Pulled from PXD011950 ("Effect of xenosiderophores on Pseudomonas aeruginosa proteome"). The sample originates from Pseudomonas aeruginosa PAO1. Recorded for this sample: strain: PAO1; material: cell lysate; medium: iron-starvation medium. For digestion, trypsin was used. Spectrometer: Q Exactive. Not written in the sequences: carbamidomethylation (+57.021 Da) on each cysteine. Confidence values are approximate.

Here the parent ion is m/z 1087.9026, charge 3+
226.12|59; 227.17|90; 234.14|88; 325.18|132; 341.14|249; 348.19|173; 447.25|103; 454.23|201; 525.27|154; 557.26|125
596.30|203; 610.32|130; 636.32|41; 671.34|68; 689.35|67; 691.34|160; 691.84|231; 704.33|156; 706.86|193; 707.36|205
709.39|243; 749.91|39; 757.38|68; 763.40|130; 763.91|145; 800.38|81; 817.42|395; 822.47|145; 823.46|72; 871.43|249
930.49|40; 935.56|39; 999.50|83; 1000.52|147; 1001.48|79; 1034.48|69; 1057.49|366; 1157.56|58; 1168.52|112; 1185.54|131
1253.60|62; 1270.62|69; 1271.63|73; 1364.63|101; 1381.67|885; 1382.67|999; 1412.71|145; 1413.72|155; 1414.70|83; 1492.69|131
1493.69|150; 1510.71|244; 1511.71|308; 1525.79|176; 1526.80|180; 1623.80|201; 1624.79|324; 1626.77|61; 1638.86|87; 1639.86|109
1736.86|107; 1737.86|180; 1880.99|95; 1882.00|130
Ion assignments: 234.14 = y2 +SK, 348.19 = y3 +N, 447.25 = y4 +V, 610.32 = y5 +Y, 757.38 = y6 +F, 871.43 = y8 +GG, 1057.49 = y10 +GE, 1185.54 = y11 +Q, 1381.67 = y13 +PV, 691.34 = y13²⁺, 1510.71 = y14 +E, 1623.80 = y15 +I, 1736.86 = y16 +I, 689.35 = b6, 817.42 = b7 +Q, 1157.56 = b10 +PQD, 1270.62 = b11 +I, 671.34 = b12²⁺ +A, 1412.71 = b13 +A, 706.86 = b13²⁺, 1525.79 = b14 +I, 763.40 = b14²⁺, 1638.86 = b15 +I, 1880.99 = b17 +IE, 1168.52 = y11-NH3, 1364.63 = y13-NH3, 1492.69 = y14-H2O, 1493.69 = y14-NH3, 800.38 = b7-NH3, 1253.60 = b11-NH3, 226.12 = internal-QP, 227.17 = internal-II, 325.18 = internal-PVQ, 341.14 = internal-PQD, 454.23 = internal-PQDI, 525.27 = internal-PQDIA, 596.30 = internal-PQDIAA, 691.84 = y13²⁺ M+1, 707.36 = b13²⁺ M+1, 763.91 = b14²⁺ M+1, 1382.67 = y13 M+1, 1413.72 = b13 M+1, 1511.71 = y14 M+1, 1526.80 = b14 M+1, 1624.79 = y15 M+1, 1639.86 = b15 M+1, 1737.86 = y16 M+1, 1882.00 = b17 M+1
Putative IDs:
#1 IFKNDAQPQDIAAIIIEPVQGEGGFYVNSK, high
Modifications: none
Formula: C148H229N37O46
Precursor error: +4.4 ppm
Cleavages seen: 18 of 29
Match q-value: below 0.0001
Organism: Pseudomonas aeruginosa
Order taken from the database: I1-A6, P8-D10, P18-V19, G21-E22, S29-K30